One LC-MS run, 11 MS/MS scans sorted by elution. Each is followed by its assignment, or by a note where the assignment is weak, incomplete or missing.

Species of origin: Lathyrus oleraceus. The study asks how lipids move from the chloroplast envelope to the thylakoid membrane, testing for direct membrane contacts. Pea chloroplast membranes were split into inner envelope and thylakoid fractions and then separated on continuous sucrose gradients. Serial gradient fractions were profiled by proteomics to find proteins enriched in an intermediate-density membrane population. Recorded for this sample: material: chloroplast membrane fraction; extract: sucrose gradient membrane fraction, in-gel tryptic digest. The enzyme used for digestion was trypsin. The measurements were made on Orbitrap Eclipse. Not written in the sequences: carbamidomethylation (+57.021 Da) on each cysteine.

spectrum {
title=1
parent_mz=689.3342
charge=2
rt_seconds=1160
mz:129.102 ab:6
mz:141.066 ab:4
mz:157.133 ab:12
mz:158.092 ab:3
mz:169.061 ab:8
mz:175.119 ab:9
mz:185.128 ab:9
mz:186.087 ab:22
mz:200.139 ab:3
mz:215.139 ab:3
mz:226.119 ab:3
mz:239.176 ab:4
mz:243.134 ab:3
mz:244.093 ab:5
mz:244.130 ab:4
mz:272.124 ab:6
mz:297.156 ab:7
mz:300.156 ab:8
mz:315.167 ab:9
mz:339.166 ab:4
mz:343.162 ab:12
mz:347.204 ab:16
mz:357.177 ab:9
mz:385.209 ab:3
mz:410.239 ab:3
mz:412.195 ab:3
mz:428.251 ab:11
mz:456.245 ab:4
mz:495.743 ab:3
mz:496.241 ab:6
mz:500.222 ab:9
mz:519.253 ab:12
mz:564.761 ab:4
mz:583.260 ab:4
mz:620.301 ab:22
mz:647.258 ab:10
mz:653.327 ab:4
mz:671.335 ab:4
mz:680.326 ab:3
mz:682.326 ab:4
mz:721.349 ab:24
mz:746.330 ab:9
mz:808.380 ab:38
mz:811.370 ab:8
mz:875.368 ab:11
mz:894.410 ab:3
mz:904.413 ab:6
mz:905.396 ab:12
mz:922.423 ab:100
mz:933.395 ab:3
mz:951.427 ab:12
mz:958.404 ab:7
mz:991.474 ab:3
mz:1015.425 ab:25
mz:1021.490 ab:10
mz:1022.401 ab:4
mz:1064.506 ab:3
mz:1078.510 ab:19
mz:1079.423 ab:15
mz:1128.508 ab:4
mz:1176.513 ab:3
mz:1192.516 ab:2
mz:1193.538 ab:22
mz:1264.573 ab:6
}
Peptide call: unidentified
Precursor neutral mass: 1376.654 Da

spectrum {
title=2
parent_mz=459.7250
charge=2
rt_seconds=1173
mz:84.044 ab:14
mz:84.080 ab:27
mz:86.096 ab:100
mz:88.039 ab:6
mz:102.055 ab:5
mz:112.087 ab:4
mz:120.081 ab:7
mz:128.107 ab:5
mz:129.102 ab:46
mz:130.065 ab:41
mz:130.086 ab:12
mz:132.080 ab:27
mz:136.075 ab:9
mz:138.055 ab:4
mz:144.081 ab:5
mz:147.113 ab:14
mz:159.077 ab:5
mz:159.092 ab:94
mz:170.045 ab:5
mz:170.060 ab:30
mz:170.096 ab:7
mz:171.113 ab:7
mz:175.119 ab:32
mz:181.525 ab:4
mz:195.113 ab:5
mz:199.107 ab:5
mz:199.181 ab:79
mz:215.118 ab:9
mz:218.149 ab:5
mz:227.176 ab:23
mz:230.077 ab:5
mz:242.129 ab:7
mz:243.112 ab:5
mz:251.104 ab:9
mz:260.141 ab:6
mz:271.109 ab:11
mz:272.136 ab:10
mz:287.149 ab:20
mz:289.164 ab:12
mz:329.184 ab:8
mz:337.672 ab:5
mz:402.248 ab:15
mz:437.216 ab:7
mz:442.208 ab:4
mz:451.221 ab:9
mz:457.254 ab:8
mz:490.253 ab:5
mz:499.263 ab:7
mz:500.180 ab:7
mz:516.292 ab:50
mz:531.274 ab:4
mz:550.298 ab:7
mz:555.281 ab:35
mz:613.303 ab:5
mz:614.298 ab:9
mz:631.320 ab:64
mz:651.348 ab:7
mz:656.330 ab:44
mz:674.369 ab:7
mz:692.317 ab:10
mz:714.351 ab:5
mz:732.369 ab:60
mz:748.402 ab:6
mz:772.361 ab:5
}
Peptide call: no peptide assigned
Precursor neutral mass: 917.435 Da

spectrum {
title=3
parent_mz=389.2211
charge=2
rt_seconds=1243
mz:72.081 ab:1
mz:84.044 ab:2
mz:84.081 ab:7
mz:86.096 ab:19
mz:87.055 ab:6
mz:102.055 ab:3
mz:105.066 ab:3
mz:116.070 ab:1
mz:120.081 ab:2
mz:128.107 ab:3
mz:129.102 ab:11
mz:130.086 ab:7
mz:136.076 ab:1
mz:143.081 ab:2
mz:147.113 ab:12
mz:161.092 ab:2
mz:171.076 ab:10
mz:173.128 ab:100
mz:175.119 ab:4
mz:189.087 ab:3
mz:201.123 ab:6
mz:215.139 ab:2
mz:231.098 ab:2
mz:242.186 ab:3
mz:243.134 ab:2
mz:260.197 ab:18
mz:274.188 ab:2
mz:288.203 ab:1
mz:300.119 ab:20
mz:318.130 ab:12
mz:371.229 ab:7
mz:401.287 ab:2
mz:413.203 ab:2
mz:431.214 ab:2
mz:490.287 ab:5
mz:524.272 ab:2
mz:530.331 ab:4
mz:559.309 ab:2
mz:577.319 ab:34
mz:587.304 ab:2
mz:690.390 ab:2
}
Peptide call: SLSTELK, probability 90%
Chemical formula: C33H60N8O13
Monoisotopic mass: 776.4280 Da
Precursor mass error: -0.4 ppm
Precursor neutral mass: 776.428 Da
Interpreted peaks: E-H2O immonium 84.04, K-NH3 immonium 84.08, L/I immonium 86.10, E immonium 102.06, y1-H2O 129.10, y1-NH3 130.09, y1 147.11, int. ST-CO 161.09, int. ST-H2O 171.08, a2 173.13, int. ST 189.09, b2 201.12, int. EL-CO 215.14, int. TE 231.10, y2-H2O 242.19, int. EL 243.13, y2 260.20, int. STE-H2O 300.12, int. STE 318.13, y3-H2O 371.23, int. LSTE 431.21, y4 490.29, y5-H2O 559.31, y5 577.32

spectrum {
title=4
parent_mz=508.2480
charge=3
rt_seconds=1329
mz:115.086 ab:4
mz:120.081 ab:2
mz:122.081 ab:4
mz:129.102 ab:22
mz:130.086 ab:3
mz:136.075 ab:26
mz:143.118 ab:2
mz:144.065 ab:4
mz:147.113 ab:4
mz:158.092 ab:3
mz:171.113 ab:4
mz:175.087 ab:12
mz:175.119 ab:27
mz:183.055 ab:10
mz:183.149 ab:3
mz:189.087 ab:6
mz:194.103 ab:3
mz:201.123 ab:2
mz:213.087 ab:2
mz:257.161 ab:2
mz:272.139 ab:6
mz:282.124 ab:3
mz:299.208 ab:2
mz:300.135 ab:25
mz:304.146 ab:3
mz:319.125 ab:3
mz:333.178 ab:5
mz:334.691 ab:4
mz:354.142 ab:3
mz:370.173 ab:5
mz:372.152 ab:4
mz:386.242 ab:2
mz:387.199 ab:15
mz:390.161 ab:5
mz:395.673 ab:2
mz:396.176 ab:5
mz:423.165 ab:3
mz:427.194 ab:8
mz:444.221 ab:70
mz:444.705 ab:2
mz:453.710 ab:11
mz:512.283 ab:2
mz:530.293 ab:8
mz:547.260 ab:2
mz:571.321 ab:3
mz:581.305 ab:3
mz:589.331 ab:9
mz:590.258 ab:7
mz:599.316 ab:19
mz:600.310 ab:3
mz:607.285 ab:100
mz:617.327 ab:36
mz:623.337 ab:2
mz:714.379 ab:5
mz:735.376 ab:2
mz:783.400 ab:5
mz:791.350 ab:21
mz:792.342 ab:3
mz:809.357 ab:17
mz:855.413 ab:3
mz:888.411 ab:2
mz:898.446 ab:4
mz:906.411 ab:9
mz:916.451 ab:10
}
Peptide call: no peptide assigned
Precursor neutral mass: 1521.722 Da

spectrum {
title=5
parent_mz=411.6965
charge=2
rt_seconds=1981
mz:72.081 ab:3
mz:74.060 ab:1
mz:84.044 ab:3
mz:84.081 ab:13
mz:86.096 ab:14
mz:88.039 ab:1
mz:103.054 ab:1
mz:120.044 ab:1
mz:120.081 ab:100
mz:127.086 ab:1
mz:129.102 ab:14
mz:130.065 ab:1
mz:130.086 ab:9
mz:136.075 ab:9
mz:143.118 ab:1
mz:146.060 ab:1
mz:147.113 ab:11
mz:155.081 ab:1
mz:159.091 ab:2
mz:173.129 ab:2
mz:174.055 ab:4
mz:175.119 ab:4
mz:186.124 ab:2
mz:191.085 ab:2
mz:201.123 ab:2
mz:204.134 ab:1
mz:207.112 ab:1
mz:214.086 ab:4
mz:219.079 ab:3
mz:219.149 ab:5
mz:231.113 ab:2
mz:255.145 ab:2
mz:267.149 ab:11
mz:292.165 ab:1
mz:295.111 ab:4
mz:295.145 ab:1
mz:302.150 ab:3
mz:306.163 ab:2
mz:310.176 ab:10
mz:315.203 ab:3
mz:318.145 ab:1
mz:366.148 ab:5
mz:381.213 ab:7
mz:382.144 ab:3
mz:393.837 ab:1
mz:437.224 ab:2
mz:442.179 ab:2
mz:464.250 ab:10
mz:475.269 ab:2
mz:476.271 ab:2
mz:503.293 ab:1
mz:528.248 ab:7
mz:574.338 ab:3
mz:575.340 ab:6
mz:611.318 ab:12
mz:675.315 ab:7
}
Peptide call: unknown
Precursor neutral mass: 821.378 Da

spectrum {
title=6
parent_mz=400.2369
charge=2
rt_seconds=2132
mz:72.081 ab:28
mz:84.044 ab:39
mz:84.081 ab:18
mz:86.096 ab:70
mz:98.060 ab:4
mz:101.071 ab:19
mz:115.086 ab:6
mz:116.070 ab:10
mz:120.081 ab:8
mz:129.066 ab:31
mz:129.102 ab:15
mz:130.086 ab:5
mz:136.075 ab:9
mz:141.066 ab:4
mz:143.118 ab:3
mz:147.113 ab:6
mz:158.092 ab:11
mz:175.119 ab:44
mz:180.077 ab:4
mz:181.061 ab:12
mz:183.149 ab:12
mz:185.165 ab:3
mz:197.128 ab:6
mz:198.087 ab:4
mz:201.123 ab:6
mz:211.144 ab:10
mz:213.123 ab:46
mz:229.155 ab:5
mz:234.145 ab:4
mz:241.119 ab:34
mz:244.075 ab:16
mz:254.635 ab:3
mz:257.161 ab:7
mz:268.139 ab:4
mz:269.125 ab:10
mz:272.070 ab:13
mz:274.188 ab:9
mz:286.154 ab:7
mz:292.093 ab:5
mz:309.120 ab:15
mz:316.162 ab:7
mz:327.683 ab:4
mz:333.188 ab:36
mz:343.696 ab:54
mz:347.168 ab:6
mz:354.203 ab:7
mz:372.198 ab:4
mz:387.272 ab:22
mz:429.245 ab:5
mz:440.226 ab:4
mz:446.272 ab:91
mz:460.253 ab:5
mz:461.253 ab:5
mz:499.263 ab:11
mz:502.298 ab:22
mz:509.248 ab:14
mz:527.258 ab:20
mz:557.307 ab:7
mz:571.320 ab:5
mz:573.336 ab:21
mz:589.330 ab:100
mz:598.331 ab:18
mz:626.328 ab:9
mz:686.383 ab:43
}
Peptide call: LPSVEVR, probability 85%; or other, probability 15%
Chemical formula: C35H62N10O11
Monoisotopic mass: 798.4600 Da
Precursor mass error: -0.9 ppm
Precursor neutral mass: 798.459 Da
Interpreted peaks: V immonium 72.08, E-H2O immonium 84.04, L/I immonium 86.10, y1-NH3 158.09, y1 175.12, a2 183.15, b2 211.14, y2-NH3 257.16, y2 274.19, y6²⁺ 343.70, y4 502.30, y5-H2O 571.32, y5 589.33, y6 686.38
Apparently also in the isolation window: ERPGSVADLVR (3+), giving y3 387.27, b4 440.23, b5 527.26, y5 573.34, b6 626.33

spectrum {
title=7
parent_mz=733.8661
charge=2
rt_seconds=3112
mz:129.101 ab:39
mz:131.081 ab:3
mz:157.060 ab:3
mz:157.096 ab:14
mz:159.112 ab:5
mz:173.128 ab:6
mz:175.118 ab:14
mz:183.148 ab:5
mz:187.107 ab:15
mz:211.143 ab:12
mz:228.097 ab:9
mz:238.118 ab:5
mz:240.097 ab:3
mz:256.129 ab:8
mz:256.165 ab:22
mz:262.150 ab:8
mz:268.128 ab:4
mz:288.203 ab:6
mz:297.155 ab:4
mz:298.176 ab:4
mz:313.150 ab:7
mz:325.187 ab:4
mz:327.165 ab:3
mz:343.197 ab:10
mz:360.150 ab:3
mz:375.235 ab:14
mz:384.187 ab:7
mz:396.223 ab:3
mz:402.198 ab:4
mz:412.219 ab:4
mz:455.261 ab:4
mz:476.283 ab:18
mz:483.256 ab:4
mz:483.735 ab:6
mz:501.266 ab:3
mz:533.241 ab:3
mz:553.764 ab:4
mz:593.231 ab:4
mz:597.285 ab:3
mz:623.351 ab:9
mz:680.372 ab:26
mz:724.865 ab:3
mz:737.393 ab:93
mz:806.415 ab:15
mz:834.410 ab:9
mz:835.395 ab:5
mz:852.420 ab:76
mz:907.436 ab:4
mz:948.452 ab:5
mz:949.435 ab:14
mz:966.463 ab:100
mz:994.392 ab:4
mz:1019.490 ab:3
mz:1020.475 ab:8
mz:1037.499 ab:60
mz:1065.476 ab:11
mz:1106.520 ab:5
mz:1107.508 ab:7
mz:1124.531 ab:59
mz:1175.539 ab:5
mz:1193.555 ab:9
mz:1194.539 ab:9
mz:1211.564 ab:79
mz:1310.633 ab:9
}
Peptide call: no confident match
Precursor neutral mass: 1465.718 Da

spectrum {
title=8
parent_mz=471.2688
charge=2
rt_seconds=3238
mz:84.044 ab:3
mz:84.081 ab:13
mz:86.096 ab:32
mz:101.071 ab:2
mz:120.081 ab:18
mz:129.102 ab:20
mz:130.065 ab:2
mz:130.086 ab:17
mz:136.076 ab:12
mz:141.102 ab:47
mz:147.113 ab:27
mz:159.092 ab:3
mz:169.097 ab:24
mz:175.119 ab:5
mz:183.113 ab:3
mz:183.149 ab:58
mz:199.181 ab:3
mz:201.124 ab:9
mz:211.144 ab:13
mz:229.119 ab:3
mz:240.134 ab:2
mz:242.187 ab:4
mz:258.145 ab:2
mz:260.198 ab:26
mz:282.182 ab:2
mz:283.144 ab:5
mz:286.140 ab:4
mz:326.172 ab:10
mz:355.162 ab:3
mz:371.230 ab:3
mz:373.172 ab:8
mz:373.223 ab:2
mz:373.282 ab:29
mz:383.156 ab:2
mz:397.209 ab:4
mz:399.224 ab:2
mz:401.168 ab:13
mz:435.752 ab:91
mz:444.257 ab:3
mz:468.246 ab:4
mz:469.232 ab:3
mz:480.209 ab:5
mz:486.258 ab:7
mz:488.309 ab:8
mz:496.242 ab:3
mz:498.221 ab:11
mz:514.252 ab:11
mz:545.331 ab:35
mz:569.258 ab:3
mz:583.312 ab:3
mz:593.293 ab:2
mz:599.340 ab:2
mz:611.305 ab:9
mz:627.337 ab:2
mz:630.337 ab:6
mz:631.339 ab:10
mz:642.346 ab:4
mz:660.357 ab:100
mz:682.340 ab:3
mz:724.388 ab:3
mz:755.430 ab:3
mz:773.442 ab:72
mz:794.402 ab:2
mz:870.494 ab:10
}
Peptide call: TPSGEPLLK, probability 35%; or APVGRWQK, probability 10%; or other, probability 55%
Another sequence also explains some of the peaks.
Precursor neutral mass: 940.523 Da
Interpreted peaks for the first candidate: E-H2O immonium 84.04, K-NH3 immonium 84.08, L/I immonium 86.10, y1-H2O 129.10, y1-NH3 130.09, y1 147.11, y2-H2O 242.19, a3 258.15, y2 260.20, b3 286.14, y3 373.28, b6 569.26, b7 682.34

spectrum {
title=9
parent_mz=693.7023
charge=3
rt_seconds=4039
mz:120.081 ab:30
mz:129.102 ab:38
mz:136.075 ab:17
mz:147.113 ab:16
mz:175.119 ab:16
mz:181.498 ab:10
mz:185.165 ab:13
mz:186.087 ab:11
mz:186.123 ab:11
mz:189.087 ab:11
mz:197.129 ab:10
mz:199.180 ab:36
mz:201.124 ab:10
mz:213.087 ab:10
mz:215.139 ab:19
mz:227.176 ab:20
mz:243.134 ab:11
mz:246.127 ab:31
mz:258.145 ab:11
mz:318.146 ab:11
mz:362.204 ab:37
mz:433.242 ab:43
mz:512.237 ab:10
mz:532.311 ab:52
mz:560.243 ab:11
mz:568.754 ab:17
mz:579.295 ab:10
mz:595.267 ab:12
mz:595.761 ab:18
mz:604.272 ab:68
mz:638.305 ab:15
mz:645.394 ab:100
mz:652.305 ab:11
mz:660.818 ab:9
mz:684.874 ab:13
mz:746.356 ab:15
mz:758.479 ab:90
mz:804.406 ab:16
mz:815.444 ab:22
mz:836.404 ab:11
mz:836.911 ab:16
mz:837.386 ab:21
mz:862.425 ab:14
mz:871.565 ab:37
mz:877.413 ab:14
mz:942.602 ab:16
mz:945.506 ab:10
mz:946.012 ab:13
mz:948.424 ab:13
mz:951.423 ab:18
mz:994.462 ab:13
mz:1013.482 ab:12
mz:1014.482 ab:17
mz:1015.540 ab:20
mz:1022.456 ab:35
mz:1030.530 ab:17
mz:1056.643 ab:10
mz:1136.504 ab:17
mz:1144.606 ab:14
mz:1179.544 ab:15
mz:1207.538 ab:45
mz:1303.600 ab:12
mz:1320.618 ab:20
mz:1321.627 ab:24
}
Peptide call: no peptide assigned
Precursor neutral mass: 2078.085 Da
Seems to contain ions of: STFSREENANALILVASQK (3+), giving y1 147.11, b2 189.09, y3 362.20, y4 433.24, y5 532.31, y6 645.39, y7 758.48, y8 871.57, y9 942.60, b8 951.42, b9 1022.46, y10 1056.64, b10 1136.50, b11 1207.54, b12 1320.62

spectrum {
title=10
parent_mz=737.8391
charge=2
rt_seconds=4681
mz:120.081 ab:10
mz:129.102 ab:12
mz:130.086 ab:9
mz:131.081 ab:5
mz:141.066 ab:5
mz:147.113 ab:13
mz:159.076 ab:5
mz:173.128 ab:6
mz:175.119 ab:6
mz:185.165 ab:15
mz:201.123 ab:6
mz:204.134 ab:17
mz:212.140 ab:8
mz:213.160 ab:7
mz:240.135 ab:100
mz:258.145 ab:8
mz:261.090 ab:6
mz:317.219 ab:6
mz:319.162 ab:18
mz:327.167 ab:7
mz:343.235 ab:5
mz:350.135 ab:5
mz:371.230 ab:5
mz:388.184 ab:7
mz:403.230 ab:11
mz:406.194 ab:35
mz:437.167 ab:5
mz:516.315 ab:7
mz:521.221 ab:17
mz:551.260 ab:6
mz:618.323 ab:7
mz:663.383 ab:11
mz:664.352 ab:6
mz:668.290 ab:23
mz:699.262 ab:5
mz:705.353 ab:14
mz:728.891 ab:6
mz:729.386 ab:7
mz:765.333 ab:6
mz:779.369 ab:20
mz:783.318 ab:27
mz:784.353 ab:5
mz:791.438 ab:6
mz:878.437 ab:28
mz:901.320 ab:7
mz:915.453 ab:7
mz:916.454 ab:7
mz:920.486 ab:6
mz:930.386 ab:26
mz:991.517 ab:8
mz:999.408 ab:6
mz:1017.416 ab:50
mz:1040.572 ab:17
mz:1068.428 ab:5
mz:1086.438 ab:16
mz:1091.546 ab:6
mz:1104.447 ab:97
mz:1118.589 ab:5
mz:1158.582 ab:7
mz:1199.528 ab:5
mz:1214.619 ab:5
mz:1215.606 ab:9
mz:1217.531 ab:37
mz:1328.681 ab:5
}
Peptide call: unassigned
Precursor neutral mass: 1473.664 Da

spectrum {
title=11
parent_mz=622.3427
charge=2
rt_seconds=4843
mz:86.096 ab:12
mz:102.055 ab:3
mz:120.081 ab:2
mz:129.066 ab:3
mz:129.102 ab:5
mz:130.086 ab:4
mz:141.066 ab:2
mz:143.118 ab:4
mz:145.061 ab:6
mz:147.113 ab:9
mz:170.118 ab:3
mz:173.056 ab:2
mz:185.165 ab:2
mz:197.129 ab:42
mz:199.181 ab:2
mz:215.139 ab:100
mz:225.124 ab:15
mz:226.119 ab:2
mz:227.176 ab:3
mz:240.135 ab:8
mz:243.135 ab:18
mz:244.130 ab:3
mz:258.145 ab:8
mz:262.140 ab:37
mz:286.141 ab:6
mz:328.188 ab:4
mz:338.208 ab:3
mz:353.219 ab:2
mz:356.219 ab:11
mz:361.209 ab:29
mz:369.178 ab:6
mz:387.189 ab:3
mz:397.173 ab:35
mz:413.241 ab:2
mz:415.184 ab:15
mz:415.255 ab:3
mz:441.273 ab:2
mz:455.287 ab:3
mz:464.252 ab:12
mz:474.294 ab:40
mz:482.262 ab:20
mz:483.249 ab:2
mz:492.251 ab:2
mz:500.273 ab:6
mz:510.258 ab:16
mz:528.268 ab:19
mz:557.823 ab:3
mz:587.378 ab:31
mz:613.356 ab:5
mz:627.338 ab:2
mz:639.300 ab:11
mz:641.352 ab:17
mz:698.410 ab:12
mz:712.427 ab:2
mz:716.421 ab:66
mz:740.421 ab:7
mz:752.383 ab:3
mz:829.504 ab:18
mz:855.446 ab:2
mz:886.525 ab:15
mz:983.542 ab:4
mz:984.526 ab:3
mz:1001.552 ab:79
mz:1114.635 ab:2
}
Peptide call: DGLEIVDLEIK, probability 65%; or other, probability 35%
Precursor neutral mass: 1242.671 Da
Interpreted peaks: L/I immonium 86.10, E immonium 102.06, y1-H2O 129.10, y1-NH3 130.09, a2 145.06, y1 147.11, b2 173.06, a3 258.15, b3 286.14, int. IVD 328.19, int. LEI-H2O 338.21, int. LEI 356.22, a4 387.19, b4-H2O 397.17, int. GLEI 413.24, b4 415.18, y7²⁺ 415.26, int. IVDL 441.27, int. LEIV 455.29, a5 500.27, b5-H2O 510.26, b5 528.27, b6 627.34, y6-H2O 698.41, y6 716.42, y7 829.50, b8 855.45